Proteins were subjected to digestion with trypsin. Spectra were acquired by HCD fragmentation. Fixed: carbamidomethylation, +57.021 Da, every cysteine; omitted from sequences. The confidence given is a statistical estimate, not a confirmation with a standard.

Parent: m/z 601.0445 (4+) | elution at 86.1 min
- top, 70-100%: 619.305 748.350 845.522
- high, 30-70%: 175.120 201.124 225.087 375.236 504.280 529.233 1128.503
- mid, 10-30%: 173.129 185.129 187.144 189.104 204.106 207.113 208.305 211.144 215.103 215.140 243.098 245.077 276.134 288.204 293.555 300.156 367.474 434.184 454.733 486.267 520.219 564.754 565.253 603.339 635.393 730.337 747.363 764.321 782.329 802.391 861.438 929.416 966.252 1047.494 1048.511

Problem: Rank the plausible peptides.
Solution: LAEHDDTFQALLADIEDESLR 99%

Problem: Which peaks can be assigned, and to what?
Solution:
  175.120 y1 +R
  288.204 y2 +L
  375.236 y3 +S
  504.280 y4 +E
  619.305 y5 +D
  748.350 y6 +E
  861.438 y7 +I
  1047.494 y9 +AD
  185.129 b2 +LA
  782.329 b7
  929.416 b8 +F
  529.233 b9^2 +Q
  1128.503 b10 +A
  564.754 b10^2
  486.267 y4-H2O
  730.337 y6-H2O
  764.321 b7-H2O
  173.129 SL-CO internal
  201.124 SL internal
  245.077 ED internal
  276.134 FQ internal
  300.156 LAD internal
  565.253 b10^2 iso1

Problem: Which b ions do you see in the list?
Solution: b2, b7, b8, b9 and b10.

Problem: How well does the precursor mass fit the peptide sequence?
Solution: Calc. m/z 601.0434, error +1.8 ppm.

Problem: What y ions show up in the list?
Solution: y1, y2, y3, y4, y5, y6, y7 and y9.